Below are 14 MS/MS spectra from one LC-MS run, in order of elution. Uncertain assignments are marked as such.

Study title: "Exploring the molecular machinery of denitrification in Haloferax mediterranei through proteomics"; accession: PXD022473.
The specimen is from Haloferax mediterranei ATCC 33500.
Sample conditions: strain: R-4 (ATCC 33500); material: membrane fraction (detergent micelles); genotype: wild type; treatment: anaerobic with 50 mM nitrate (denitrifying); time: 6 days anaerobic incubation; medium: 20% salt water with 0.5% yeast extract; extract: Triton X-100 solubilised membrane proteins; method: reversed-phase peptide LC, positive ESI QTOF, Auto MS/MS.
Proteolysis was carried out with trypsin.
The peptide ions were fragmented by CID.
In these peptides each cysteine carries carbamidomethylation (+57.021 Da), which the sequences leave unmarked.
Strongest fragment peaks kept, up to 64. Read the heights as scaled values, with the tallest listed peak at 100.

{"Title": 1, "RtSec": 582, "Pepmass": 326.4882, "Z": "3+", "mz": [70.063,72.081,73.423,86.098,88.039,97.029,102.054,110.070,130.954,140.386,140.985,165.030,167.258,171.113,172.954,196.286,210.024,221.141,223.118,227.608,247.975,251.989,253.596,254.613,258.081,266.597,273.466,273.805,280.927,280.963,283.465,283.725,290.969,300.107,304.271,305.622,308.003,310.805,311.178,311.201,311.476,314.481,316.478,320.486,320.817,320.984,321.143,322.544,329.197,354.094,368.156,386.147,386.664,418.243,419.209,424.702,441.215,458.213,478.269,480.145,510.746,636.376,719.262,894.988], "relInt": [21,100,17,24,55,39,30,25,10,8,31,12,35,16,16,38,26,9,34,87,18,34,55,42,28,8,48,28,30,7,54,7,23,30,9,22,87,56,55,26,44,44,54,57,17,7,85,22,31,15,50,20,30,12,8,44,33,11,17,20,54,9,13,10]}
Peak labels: none made
Match: no peptide assigned

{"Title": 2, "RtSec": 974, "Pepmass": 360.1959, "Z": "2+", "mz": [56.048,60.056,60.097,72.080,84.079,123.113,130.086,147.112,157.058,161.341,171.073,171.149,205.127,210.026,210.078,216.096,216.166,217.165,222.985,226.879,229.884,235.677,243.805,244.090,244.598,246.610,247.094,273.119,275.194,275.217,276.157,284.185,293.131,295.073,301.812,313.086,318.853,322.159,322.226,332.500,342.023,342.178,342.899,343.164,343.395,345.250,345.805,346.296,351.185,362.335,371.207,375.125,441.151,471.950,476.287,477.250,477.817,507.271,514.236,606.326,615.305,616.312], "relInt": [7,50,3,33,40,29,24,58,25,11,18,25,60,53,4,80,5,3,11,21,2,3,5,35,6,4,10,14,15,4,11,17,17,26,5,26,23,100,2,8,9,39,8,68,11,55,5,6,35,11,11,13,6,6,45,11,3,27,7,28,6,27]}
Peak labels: none made
Match: unidentified

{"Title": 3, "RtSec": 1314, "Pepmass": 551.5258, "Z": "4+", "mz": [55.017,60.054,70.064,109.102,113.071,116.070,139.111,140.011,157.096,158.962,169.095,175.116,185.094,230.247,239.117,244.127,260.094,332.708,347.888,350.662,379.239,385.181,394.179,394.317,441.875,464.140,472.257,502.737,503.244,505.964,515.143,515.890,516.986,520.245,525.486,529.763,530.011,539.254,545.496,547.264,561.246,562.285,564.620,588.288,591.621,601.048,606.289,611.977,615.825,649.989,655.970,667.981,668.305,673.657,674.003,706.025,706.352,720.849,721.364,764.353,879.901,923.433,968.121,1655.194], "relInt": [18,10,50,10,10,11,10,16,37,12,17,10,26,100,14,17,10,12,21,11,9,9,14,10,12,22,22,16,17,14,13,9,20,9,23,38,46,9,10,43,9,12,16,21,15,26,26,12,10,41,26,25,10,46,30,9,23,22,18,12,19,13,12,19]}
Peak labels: none made
Match: no reliable match

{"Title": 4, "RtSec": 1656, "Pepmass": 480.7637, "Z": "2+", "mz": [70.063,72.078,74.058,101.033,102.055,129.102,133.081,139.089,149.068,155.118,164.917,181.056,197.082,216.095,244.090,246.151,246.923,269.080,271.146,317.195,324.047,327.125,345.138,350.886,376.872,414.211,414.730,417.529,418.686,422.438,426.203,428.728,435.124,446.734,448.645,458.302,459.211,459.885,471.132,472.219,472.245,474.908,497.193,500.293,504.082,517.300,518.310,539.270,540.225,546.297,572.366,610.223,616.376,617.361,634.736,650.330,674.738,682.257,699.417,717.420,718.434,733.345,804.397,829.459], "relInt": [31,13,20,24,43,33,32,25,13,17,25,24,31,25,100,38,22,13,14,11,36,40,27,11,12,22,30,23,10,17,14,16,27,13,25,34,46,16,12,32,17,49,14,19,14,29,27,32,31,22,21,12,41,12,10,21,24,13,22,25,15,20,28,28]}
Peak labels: y2 (246.151), y5 (517.300), y6 (616.376), y7 (717.420), b2 (244.090), b3 (345.138), y7-H2O (699.417), y8-H2O++ (414.730), b3-H2O (327.125), b4-H2O (426.203), a2 (216.095), p-NH3++ (472.245), Imm-V (72.078), Imm-E (102.055)
Match: NETVSALAR - 25%; or anything else - 75%

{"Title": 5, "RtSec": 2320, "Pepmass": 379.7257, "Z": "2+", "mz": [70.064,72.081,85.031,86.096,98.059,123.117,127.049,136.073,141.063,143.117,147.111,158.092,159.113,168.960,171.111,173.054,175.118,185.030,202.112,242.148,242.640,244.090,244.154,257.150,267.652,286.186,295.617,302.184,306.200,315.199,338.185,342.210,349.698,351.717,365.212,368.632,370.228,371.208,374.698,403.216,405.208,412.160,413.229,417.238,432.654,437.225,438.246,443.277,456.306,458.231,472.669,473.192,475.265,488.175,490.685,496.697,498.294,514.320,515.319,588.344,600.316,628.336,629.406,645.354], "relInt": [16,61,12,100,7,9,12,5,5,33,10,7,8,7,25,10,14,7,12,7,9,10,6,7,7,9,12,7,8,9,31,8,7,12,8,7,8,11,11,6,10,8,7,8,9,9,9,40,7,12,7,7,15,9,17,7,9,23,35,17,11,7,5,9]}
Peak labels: y1 (175.118), y4 (475.265), y5 (588.344), b2 (171.111), y1-NH3 (158.092), y4-NH3 (458.231), y6-H2O++ (342.210), a2 (143.117), Imm-V (72.081), Imm-L/I (86.096)
Match: GLLNSVR - 25%; or anything else - 75%

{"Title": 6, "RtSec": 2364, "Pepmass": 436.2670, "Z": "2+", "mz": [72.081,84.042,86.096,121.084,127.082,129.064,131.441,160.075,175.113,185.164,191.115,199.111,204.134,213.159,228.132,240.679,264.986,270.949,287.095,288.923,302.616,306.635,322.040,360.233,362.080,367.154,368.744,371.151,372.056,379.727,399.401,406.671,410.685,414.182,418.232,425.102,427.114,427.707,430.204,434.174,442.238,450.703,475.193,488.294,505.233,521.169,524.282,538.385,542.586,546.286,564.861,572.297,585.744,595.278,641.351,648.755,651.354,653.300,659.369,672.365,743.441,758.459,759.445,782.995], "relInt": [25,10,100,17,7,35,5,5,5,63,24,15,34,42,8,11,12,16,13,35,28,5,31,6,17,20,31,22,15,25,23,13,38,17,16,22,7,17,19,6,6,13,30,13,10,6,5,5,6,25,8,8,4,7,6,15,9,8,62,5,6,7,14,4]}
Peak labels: y2 (204.134), y5 (546.286), y6 (659.369), y7++ (379.727), b2 (213.159), a2 (185.164), Imm-V (72.081), Imm-L/I (86.096)
Match: IVILNDGK - 45%; or anything else - 55%

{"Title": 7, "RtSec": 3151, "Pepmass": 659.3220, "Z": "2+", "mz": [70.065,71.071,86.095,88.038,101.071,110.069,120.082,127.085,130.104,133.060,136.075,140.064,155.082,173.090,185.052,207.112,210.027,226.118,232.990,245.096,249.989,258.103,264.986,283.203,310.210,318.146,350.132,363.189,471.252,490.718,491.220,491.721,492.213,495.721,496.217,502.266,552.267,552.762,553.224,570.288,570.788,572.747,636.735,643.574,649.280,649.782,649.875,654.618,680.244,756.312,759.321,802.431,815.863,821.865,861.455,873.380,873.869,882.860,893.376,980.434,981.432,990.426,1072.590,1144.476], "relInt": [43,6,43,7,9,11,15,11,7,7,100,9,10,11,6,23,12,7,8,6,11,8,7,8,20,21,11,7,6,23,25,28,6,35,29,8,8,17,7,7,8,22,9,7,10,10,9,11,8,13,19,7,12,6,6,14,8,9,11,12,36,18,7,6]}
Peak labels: y8 (893.376), y9 (990.426), y9++ (495.721), y10++ (552.267), b3-H2O (310.210), Imm-P (70.065), Imm-L/I (86.095)
Match: LTLPCDVDSAAR - 35%; or anything else - 65%

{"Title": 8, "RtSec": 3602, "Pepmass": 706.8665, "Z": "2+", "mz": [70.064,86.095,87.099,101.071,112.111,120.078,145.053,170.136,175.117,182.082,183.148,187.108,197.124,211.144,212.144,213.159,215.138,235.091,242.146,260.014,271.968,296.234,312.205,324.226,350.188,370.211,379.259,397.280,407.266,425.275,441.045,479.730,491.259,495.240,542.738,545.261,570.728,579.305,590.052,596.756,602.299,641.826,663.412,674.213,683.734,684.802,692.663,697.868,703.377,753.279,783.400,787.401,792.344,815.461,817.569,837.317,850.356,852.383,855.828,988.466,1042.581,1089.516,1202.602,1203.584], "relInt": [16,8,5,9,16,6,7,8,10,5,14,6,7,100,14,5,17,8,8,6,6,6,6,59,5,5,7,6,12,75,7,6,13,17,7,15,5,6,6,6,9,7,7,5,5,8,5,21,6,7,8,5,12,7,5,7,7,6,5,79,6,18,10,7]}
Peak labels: none made
Match: unknown

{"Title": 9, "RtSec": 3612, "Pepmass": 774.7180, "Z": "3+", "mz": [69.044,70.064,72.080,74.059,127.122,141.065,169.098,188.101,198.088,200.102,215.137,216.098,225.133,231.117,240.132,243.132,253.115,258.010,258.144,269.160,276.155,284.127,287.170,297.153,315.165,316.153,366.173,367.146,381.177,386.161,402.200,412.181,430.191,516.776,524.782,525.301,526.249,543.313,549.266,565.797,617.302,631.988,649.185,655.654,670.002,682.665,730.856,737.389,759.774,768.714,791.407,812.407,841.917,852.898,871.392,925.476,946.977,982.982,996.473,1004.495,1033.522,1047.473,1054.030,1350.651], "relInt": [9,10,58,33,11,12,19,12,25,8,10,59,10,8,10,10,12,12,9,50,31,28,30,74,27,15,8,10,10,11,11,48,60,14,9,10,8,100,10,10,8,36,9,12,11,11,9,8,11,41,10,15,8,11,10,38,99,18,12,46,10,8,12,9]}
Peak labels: none made
Match: not identified

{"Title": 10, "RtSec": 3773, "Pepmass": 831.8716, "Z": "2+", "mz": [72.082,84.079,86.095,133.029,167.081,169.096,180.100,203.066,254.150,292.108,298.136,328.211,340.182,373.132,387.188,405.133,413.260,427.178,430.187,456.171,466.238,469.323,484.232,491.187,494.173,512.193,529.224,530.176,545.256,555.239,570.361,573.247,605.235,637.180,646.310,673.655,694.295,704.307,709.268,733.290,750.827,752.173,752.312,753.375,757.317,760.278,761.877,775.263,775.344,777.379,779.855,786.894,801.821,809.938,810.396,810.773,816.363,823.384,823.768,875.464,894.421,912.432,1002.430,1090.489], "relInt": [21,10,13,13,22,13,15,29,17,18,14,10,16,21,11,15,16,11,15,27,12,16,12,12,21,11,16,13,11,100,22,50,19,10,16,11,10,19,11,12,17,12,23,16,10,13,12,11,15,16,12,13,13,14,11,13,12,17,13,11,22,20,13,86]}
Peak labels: y5 (494.173), y7 (694.295), y11 (1090.489), b4 (373.132), b6 (573.247), b9 (912.432), y8-H2O (733.290), b5-H2O (456.171), b6-H2O (555.239), b9-H2O (894.421), a6 (545.256), int(ELGS) (387.188), Imm-V (72.082), Imm-L/I (86.095)
Match: AGEDTVPELGSIDSSDA - 90%
Theoretical neutral mass: 1661.7268 Da

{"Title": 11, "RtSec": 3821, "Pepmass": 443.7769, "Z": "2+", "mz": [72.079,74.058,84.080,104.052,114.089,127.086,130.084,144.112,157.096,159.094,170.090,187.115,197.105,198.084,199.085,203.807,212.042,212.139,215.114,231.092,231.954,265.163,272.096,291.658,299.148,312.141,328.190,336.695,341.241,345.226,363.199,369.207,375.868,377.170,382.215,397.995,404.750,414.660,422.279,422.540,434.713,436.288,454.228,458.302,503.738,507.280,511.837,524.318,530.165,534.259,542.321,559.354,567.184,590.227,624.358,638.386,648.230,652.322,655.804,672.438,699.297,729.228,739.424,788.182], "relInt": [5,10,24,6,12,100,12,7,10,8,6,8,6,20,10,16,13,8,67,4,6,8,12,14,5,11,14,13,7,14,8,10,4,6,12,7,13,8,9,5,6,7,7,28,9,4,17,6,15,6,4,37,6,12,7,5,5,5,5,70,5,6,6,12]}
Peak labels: none made
Match: none found

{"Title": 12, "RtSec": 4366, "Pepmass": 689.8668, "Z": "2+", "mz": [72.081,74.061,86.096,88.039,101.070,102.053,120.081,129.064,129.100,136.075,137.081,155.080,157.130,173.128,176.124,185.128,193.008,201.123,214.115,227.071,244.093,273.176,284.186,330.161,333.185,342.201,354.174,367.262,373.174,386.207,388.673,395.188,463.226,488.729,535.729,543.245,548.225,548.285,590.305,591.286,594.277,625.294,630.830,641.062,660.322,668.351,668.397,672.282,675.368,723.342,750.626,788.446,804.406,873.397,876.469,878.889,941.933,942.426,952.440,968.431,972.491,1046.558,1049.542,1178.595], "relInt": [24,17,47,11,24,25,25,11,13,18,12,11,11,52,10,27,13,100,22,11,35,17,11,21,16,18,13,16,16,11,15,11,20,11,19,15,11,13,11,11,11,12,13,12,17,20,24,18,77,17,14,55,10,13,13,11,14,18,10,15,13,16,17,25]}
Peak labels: none made
Match: not identified

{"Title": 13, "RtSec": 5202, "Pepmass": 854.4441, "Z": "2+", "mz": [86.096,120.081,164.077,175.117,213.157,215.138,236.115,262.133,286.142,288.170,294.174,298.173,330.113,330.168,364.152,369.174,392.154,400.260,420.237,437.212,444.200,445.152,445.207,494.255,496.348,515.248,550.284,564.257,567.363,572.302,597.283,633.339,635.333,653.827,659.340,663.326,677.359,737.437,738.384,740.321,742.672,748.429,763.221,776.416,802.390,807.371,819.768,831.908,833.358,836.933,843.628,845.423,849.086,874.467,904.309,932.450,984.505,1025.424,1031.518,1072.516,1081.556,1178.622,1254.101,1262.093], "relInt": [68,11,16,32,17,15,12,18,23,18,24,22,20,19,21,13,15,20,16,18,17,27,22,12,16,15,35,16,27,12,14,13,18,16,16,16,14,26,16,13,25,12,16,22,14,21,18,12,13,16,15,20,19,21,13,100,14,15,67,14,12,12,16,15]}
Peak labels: y1 (175.117), y8 (932.450), y9 (1031.518), b2 (215.138), b6 (677.359), b7 (776.416), b3-H2O (298.173), b6-H2O (659.340), p-H2O++ (845.423), int(TDF) (364.152), int(MIAE) (445.207), Imm-L/I (86.096), Imm-F (120.081)
Match: LTTDFVVPTMIAEDR - 40%; or anything else - 60%

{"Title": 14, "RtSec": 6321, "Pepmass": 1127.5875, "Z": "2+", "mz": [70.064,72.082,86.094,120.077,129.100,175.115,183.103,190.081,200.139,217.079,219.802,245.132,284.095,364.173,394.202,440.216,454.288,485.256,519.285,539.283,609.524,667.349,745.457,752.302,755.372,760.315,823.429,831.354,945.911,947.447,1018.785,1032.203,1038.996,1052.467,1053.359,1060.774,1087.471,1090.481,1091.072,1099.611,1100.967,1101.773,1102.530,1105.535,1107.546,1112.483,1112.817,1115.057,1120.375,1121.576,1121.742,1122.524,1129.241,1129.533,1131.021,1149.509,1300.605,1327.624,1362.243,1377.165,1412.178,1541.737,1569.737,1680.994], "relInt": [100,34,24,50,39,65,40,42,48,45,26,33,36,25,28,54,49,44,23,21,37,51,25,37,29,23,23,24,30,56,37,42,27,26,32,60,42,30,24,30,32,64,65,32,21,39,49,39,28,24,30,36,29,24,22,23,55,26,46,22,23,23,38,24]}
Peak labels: none made
Match: unidentified